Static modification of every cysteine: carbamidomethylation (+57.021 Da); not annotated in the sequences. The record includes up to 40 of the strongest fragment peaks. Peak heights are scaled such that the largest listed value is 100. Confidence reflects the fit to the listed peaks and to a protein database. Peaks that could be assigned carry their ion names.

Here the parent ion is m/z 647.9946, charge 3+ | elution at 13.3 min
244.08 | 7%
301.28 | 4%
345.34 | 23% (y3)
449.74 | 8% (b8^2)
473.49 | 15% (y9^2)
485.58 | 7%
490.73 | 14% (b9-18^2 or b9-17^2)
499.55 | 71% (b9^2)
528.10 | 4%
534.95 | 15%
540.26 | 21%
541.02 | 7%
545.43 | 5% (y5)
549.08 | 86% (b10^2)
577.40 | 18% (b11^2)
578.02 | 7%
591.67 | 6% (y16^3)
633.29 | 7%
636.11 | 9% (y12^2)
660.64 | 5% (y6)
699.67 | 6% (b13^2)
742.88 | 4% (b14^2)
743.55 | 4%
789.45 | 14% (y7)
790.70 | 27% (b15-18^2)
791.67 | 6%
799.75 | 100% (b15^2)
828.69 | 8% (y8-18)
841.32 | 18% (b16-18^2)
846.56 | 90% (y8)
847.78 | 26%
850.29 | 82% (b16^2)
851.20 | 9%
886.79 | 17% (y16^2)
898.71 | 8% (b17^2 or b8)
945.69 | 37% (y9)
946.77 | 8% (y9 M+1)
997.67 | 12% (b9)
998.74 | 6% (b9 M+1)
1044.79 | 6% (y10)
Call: GLANRCPEVVGEDSITPK
Certainty: firm, 99%
Modified residues: only the fixed ones | Chemical formula: C81H136N24O29S | Precursor error: -0.3 ppm | Cleavages seen: 11 of 17 | Observed mass: 1940.962 Da | Termini: one end was not made by the enzyme | Residues whose order the peaks leave open: G1-L2, A3-C6, P7-E8, P17-K18

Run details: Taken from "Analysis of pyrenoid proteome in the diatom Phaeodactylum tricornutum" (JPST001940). Source species: Phaeodactylum tricornutum. The study sought the protein components of the pyrenoid in the diatom Phaeodactylum tricornutum, which is hard to isolate intact. Cells were crosslinked in vivo with photoreactive amino acids, Rubisco (RbcL)-enriched fractions were obtained, and these were analysed by LC-MS/MS to identify pyrenoid proteins. In vivo crosslinking with photoreactive amino acids, enrichment of Rubisco (RbcL)-containing fractions, LC-MS/MS on an LTQ Orbitrap. The peptides come from proteins digested with trypsin. Mass spectrometer: LTQ Orbitrap. Fragment m/z values are accurate only to about 0.5.